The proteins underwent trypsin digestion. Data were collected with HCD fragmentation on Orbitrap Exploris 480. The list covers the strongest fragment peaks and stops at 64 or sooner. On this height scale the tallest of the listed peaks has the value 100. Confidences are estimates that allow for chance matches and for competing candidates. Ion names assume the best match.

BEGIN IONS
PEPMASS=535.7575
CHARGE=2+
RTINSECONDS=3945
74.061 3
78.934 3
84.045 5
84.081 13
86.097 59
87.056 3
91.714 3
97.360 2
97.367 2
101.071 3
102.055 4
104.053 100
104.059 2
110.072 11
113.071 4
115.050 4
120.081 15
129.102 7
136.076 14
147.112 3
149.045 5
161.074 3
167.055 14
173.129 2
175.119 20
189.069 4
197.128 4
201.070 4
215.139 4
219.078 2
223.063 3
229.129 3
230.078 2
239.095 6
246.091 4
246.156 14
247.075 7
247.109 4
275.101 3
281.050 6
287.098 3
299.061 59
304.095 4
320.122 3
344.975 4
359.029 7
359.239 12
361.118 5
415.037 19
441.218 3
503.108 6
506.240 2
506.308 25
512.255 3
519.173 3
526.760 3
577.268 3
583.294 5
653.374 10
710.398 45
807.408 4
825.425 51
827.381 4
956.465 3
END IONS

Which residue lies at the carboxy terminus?
Arginine (R)

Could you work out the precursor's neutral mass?
With 1.00728 as the proton mass, (m/z − 1.00728) × 2 = 1069.500 Da.

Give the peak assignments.
y1 = 175.119 | y2 = 246.156 | y3 = 359.239 | y4 = 506.308 | y5 = 653.374 | y6 = 710.398 | y7 = 825.425 | y8 = 956.465 | b2 = 115.050 | b3 = 246.091 | b4 = 361.118 | y2-NH3 = 229.129 | y7-H2O = 807.408 | a2 = 87.056 | GM-CO internal = 161.074 | GM internal = 189.069 | MD-CO internal = 219.078 | MD internal = 247.075 | GMD internal = 304.095 | DGF internal = 320.122 | L/I immonium = 86.097 | M immonium = 104.053 | F immonium = 120.081

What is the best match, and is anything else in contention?
GGMDGFFIAR
Assignment confidence: 0.99
Other possibilities: none found